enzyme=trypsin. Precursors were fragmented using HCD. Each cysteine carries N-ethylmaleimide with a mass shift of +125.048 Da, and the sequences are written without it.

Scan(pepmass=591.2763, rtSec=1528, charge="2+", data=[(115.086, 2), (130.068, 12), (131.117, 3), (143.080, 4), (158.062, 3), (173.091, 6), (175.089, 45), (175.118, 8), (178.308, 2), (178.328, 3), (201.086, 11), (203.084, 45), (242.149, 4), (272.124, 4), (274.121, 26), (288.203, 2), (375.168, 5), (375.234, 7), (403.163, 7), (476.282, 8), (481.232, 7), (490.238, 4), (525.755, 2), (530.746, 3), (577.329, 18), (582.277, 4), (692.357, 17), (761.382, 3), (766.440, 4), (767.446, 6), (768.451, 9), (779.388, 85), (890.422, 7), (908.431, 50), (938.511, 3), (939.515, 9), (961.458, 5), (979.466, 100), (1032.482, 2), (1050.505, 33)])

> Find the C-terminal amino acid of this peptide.
It is arginine (R).

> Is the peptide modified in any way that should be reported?
Nope.

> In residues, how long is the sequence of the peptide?
The peptide has 11 residues.

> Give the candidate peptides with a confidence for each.
MAAESDTTSIR
How sure: 0.99

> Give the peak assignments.
y9 979.466; y7 779.388; y8 908.431; a2 175.089; b2 203.084; y10 1050.505; b3 274.121; y5 577.329; y6 692.357; internal AE 201.086; y1 175.118; y4 476.282; b4 403.163; y8-H2O 890.422; y9-H2O++ 481.232; y3 375.234; internal AE-CO 173.091; y9-H2O 961.458; a4 375.168; internal AAE 272.124; internal AA 143.080; y9++ 490.238; y7-H2O 761.382; internal AA-CO 115.086; y10++ 525.755; y2 288.203

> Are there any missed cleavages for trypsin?
No.